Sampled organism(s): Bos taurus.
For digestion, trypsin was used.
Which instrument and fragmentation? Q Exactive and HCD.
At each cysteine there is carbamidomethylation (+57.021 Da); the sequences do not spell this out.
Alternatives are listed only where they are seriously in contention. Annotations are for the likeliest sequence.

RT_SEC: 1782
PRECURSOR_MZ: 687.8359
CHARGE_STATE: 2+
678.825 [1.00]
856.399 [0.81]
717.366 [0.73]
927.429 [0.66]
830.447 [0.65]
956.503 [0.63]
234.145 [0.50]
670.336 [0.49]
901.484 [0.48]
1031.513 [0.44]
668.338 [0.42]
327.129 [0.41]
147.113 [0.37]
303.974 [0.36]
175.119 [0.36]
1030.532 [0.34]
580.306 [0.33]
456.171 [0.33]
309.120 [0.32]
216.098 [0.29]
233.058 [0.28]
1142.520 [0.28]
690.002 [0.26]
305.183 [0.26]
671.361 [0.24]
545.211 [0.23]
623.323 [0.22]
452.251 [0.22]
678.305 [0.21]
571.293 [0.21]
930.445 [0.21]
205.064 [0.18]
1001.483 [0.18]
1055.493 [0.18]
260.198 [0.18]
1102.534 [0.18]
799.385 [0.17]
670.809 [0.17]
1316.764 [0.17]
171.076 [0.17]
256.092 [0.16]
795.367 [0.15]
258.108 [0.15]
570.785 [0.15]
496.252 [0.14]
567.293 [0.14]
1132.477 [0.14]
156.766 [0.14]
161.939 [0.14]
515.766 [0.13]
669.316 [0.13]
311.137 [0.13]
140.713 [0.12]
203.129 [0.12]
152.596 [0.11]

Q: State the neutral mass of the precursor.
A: Neutral mass: 1373.657 Da; formula: (m/z − 1.00728) × 2.

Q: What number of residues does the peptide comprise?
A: Peptide length = 12 residues.

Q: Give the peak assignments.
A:
ion	m/z
y1	147.113
int SQ	216.098
y2	234.145
int QE	258.108
y3	305.183
b3-H2O	327.129
y4	452.251
b4-H2O	456.171
y9 2+	515.766
b5	545.211
y10-H2O 2+	570.785
y10-NH3 2+	571.293
y5	580.306
y11 2+	623.323
precursor-H2O 2+	678.825
y6	717.366
b7	795.367
y7	830.447
y8	901.484
y9	1030.532

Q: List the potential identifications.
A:
#1 ESQEALHQFASK (confidence 99%)

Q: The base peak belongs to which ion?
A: The ion precursor-H2O 2+ gives the peak at m/z 678.825; it corresponds to the whole peptide after loss of water.

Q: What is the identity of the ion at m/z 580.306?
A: The signal at m/z 580.306 corresponds to y5, namely the last 5 residues (QFASK), charge 1+.

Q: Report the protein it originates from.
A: Integrin alpha-L (ITGAL, P61625), residues 291 to 302 (other genes whose proteins hold it: 1).